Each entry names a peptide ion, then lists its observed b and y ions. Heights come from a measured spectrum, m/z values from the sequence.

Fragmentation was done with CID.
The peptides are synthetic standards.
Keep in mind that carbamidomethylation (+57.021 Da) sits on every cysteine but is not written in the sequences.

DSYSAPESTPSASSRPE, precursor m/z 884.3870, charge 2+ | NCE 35
245.113	1	y2
366.130	1	b3
401.214	3	y3
453.162	2	b4
466.228	1	y9(2+)
488.246	18	y4
524.199	12	b5
574.265	1	y11(2+)
575.278	16	y5
621.251	1	b6
622.791	16	y12(2+)
646.315	4	y6
658.310	7	y13(2+)
701.826	8	y14(2+)
733.348	3	y7
750.294	3	b7
762.334	4	b15(2+)
783.358	9	y15(2+)
810.860	2	b16(2+)
826.874	4	y16(2+)
830.400	71	y8
837.326	5	b8
931.448	14	y9
938.374	16	b9
1018.480	12	y10
1035.427	1	b10
1122.459	1	b11
1147.523	2	y11
1193.496	7	b12
1244.575	100	y12
1280.528	2	b13
1315.612	6	y13
1367.560	1	b14
1402.645	3	y14
1523.661	11	b15
1565.708	1	y15

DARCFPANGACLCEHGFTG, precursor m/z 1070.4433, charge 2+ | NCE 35
324.155	3	y3
343.172	3	b3
381.177	1	y4
495.217	1	b9(2+)
503.203	4	b4
518.236	10	y5
576.234	2	y10(2+)
647.278	3	y6
650.271	19	b5
661.766	1	y12(2+)
667.292	3	b12(2+)
697.285	1	y13(2+)
747.308	3	b13(2+)
747.324	3	b6
807.309	13	y7
818.361	12	b7
819.345	5	y15(2+)
880.359	34	b15(2+)
899.361	6	y16(2+)
908.869	50	b16(2+)
920.393	13	y8
932.404	20	b8
977.411	28	y17(2+)
982.403	65	b17(2+)
989.426	7	b9
1012.930	100	y18(2+)
1032.927	38	b18(2+)
1060.463	16	b10
1080.424	6	y9

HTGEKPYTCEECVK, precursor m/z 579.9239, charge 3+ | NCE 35
213.093	1	b4(2+)
239.114	16	b2
246.181	5	y2
268.131	1	y4(2+)
277.140	1	b5(2+)
296.135	1	b3
325.666	3	b6(2+)
332.652	1	y5(2+)
406.212	14	y3
407.198	13	b7(2+)
412.667	5	y6(2+)
425.178	5	b4
457.722	6	b8(2+)
463.191	9	y7(2+)
535.254	31	y4
537.737	12	b9(2+)
544.723	16	y8(2+)
553.273	31	b5
593.249	22	y9(2+)
602.259	7	b10(2+)
650.326	4	b6
657.297	20	y10(2+)
664.297	14	y5
666.780	10	b11(2+)
721.818	7	y11(2+)
746.795	27	b12(2+)
750.329	100	y12(2+)
796.329	55	b13(2+)
800.853	89	y13(2+)
813.389	4	b7
824.328	18	y6
914.437	2	b8
925.375	18	y7
1074.467	1	b9
1088.439	3	y8
1185.491	17	y9
1313.586	1	y10
1332.552	1	b11

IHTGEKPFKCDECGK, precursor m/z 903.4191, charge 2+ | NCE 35
251.150	1	b2
352.198	7	b3
364.165	10	y3
382.208	1	b7(2+)
409.219	1	b4
455.743	1	b8(2+)
493.208	16	y4
522.218	1	y8(2+)
538.262	20	b5
608.234	7	y5
634.792	2	y10(2+)
657.319	2	b11(2+)
666.357	25	b6
721.840	2	b12(2+)
727.824	5	y12(2+)
763.410	1	b7
768.265	20	y6
778.348	59	y13(2+)
801.856	9	b13(2+)
830.366	20	b14(2+)
846.877	23	y14(2+)
896.360	7	y7
910.478	3	b8
1038.573	12	b9
1043.428	4	y8
1140.481	100	y9
1198.604	2	b10
1268.576	27	y10
1313.631	29	b11
1397.619	3	y11
1442.673	14	b12
1454.640	15	y12
1555.688	21	y13
1602.704	1	b13
1659.725	1	b14

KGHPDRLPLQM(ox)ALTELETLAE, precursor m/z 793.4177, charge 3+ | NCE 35
268.135	1	b5(2+)
323.183	1	b3
332.182	2	y3
346.185	1	b6(2+)
402.727	1	b7(2+)
420.235	1	b4
433.229	4	y4
451.254	1	b8(2+)
535.262	1	b5
562.272	3	y5
571.825	4	b10(2+)
645.343	3	b11(2+)
675.356	4	y6
680.861	6	b12(2+)
691.363	3	b6
737.403	13	b13(2+)
804.399	1	y7
804.448	1	b7
852.448	24	b15(2+)
901.500	2	b8
908.991	14	b16(2+)
922.495	3	y16(2+)
973.512	45	b17(2+)
1024.036	67	b18(2+)
1028.535	3	y18(2+)
1080.578	100	b19(2+)
1089.567	1	y10
1116.096	54	b20(2+)
1125.575	7	y20(2+)
1142.643	1	b10
1236.603	1	y11
1289.678	1	b11
1360.715	1	b12
1364.661	1	y12
1473.799	1	b13
1477.745	1	y13
1574.798	1	y14
1574.847	1	b14

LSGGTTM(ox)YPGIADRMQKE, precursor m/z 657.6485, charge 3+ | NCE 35
201.123	3	b2
258.145	1	b3
268.131	1	y4(2+)
276.155	1	y2
315.166	1	b4
346.181	2	y5(2+)
404.214	1	y3
416.214	1	b5
439.213	2	y7(2+)
495.755	1	y8(2+)
517.262	2	b6
524.266	2	y9(2+)
535.254	1	y4
572.793	10	y10(2+)
664.297	1	b7
691.356	2	y5
718.846	2	b14(2+)
727.842	16	y12(2+)
778.366	29	y13(2+)
784.366	2	b15(2+)
806.383	1	y6
827.360	3	b8
828.890	16	y14(2+)
848.395	8	b16(2+)
857.400	15	y15(2+)
877.420	23	y7
885.911	100	y16(2+)
912.443	9	b17(2+)
924.413	1	b9
929.427	48	y17(2+)
981.435	1	b10
990.504	1	y8
1047.525	1	y9
1094.519	1	b11
1144.578	1	y10
1165.556	1	b12
1280.583	1	b13
1307.641	1	y11
1454.677	1	y12

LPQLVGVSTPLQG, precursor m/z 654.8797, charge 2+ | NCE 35
204.098	4	y2
211.144	2	b2
317.182	1	y3
339.203	17	b3
414.235	34	y4
452.287	13	b4
515.282	16	y5
551.355	77	b5
602.314	96	y6
608.377	34	b6
701.383	2	y7
707.445	100	b7
758.404	27	y8
794.477	16	b8
857.473	9	y9
895.525	40	b9
970.557	2	y10
992.578	1	b10
1098.615	1	y11
1105.662	19	b11
1195.668	1	y12

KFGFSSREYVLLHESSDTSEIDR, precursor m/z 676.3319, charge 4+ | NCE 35
202.119	1	y3(2+)
276.171	2	b2
284.150	1	b5(2+)
290.146	2	y2
310.156	1	y5(2+)
333.192	1	b3
368.182	1	b9(3+)
401.205	1	b10(3+)
403.230	7	y3
418.193	1	y7(2+)
425.853	1	y11(3+)
461.709	2	y8(2+)
463.548	1	y12(3+)
470.238	3	b8(2+)
476.594	1	b12(3+)
480.261	2	b4
501.242	1	y13(3+)
505.225	2	y9(2+)
522.281	10	b13(3+)
532.273	8	y4
534.265	2	y14(3+)
551.769	6	b9(2+)
565.295	16	b14(3+)
567.293	3	b5
569.747	5	y10(2+)
588.620	10	y15(3+)
594.305	24	b15(3+)
601.304	8	b10(2+)
619.305	21	y5
623.316	11	b16(3+)
638.276	26	y11(2+)
654.325	9	b6
657.846	14	b11(2+)
661.658	36	b17(3+)
683.668	3	y17(3+)
694.818	5	y12(2+)
695.341	8	b18(3+)
712.678	4	y18(3+)
714.388	36	b12(2+)
720.352	25	y6
724.352	4	b19(3+)
751.360	4	y13(2+)
782.917	33	b13(2+)
790.712	6	y20(3+)
805.061	7	b21(3+)
810.426	100	b7
835.379	15	y7
843.403	15	b22(3+)
847.438	8	b14(2+)
882.426	6	y15(2+)
890.954	3	b15(2+)
922.411	23	y8
934.471	2	b16(2+)
939.468	2	b8
946.947	2	y16(2+)
1009.443	38	y9
1024.998	1	y17(2+)
1042.508	3	b18(2+)
1068.514	1	y18(2+)
1102.532	1	b9
1112.030	1	y19(2+)
1138.486	17	y10
1150.545	4	b20(2+)
1185.564	1	y20(2+)
1201.600	2	b10
1264.601	1	b22(2+)
1275.545	3	y11
1287.609	1	y22(2+)
1314.684	1	b11
1388.629	1	y12
1427.768	1	b12
1501.713	1	y13
1600.781	1	y14